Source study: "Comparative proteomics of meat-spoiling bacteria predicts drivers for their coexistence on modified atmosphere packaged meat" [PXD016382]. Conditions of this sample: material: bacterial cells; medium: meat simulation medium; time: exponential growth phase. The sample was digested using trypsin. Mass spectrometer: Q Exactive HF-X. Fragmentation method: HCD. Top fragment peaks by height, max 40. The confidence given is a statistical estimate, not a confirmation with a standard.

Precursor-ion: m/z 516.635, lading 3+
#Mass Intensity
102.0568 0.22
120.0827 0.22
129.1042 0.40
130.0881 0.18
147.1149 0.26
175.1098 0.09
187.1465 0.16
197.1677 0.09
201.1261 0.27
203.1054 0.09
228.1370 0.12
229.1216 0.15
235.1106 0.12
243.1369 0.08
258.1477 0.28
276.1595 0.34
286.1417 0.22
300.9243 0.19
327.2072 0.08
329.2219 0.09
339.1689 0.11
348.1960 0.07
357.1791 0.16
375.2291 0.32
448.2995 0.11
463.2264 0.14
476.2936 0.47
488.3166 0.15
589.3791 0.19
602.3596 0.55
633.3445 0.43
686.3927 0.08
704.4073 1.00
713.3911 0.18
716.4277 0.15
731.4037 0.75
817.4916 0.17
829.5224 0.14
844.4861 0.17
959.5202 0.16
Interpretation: KISFLDIENLVEK (99%)
PTMs: none | Molecular formula: C71H118N16O22 | Theoretical neutral mass: 1546.8607 Da | Bond coverage: 10 of 12 | Protein match: 1-deoxy-D-xylulose 5-phosphate reductoisomerase (dxr, A0A2X0S552) | Location: 336-348 | Protein's organism: Brochothrix thermosphacta | Neutral mass: 1546.883 Da | Order taken from the database: K1-S3
Annotated peaks:
immonium E	102.06
immonium F	120.08
y1-H2O	129.10
y1-NH3	130.09
y1	147.11
internal IS	201.13
internal NL	228.14
internal LD	229.12
internal SF	235.11
internal IE	243.14
y2-H2O	258.15
y2	276.16
internal NLV	327.21
b3	329.22
internal IEN-H2O	339.17
internal ISF	348.20
internal IEN	357.18
y3	375.23
a4	448.30
internal SFLD	463.23
b4	476.29
y4	488.32
b5	589.38
y5	602.36
b6-H2O	686.39
b6	704.41
y6-H2O	713.39
y6	731.40
b7	817.49
y7	844.49
y8	959.52